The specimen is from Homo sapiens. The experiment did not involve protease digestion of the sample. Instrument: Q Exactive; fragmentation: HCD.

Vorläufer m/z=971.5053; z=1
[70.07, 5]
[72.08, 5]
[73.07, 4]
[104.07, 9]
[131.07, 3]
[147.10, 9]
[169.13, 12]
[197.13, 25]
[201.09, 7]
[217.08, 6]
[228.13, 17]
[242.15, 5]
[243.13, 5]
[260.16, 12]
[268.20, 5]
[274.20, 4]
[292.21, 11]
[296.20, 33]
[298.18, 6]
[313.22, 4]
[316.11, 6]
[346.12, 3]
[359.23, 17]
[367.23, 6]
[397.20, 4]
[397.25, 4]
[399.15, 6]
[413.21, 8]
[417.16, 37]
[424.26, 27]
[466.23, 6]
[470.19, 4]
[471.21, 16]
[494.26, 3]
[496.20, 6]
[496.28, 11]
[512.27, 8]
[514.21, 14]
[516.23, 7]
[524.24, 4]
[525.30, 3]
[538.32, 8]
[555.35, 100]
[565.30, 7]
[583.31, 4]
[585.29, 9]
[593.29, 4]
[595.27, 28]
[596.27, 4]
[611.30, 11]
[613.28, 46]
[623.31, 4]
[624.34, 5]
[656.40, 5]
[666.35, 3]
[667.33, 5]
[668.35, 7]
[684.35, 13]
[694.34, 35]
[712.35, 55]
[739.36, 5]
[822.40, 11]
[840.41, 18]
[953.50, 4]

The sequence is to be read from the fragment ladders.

Given a precursor m/z of 971.5053 and a charge of 1+, the neutral mass equals 970.498 Da.

With water plus a proton (19.018) as the starting point, the y ladder from the C-terminus reads:
y2 260.16: +241.14 = tentatively L/I + Q, order unknown
y3 359.23: +99.07 = V
y5 555.35: +196.12 = tentatively P + V, order unknown
y6 656.40: +101.05 = T
Taking the last y ion from MH+ leaves 315.11 = tentatively E + W, order unknown

From a start of one proton (1.007), the b ions read from the N-terminal end:
b2 201.09: +200.08 = tentatively A + E, order unknown
b3 316.11: +115.02 = D
b4 417.16: +101.05 = T
b5 514.21: +97.05 = P
b6 613.28: +99.07 = V
b7 712.35: +99.07 = V
b8 840.41: +128.06 = Q
Difference between MH+ less water and the last b ion: 113.08 = L/I

Putting the steps together: (200.08 Da)DTPVVQL. This is not a full sequence. I and L are not distinguished.

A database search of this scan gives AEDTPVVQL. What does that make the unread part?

AE weighs 200.080, for the gap of 200.08.
Whole peptide: calculated 970.497 Da, measured 970.498.

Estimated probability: 99%
Matched peaks:
- 70.07: imm P
- 72.08: imm V
- 169.13: int. PV-CO
- 197.13: int. PV
- 201.09: b_2+
- 217.08: int. DT
- 228.13: int. VQ
- 242.15: y_2-H2O+
- 260.16: y_2+
- 296.20: int. PVV
- 298.18: int. TPV
- 316.11: b_3+
- 346.12: int. EDT
- 359.23: y_3+
- 399.15: b_4-H2O+
- 413.21: int. DTPV
- 417.16: b_4+
- 424.26: int. PVVQ
- 496.20: b_5-H2O+
- 514.21: b_5+
- 538.32: y_5-NH3+
- 555.35: y_5+
- 585.29: a_6+
- 595.27: b_6-H2O+
- 613.28: b_6+
- 656.40: y_6+
- 684.35: a_7+
- 694.34: b_7-H2O+
- 712.35: b_7+
- 822.40: b_8-H2O+
- 840.41: b_8+
- 953.50: precursor-H2O+